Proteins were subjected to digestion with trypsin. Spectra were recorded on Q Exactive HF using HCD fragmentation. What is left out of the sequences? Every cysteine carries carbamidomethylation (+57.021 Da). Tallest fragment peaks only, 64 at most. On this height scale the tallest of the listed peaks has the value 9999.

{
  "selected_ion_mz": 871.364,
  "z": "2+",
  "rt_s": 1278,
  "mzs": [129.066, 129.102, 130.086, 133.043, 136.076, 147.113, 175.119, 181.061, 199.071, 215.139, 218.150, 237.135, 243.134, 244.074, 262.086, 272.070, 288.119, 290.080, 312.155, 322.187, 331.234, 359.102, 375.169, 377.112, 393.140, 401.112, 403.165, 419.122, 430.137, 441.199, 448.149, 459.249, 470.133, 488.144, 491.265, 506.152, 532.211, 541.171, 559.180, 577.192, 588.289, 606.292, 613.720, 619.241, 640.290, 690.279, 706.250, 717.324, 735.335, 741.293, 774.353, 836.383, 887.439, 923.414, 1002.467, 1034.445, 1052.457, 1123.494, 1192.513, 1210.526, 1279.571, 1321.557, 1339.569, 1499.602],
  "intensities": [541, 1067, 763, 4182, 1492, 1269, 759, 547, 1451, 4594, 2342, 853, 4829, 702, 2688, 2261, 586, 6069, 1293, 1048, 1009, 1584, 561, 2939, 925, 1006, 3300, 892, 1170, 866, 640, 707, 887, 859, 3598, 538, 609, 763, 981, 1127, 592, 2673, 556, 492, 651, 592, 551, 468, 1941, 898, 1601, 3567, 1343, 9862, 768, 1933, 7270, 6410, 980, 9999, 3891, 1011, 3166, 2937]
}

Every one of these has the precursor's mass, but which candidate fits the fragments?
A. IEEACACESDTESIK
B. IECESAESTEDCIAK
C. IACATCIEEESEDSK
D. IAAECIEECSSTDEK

B; IECESAESTEDCIAK.

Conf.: 99%
Annotation: 129.102 -> y1-H2O; 130.086 -> y1-NH3; 133.043 -> immonium C(cam); 147.113 -> y1; 215.139 -> a2; 218.150 -> y2; 243.134 -> b2; 262.086 -> internal EC-CO; 272.070 -> internal EC-H2O; 288.119 -> internal ESA; 290.080 -> internal EC; 331.234 -> y3; 359.102 -> internal CES-H2O; 375.169 -> a3; 377.112 -> internal CES; 401.112 -> internal ECE-H2O; 403.165 -> b3; 419.122 -> internal ECE; 448.149 -> internal CESA; 491.265 -> y4; 506.152 -> internal ECES; 532.211 -> b4; 606.292 -> y5; 619.241 -> b5; 690.279 -> b6; 717.324 -> y6-H2O; 735.335 -> y6; 741.293 -> y13-H2O^2; 836.383 -> y7; 923.414 -> y8; 1034.445 -> y9-H2O; 1052.457 -> y9; 1123.494 -> y10; 1192.513 -> y11-H2O; 1210.526 -> y11; 1321.557 -> y12-H2O; 1339.569 -> y12; 1499.602 -> y13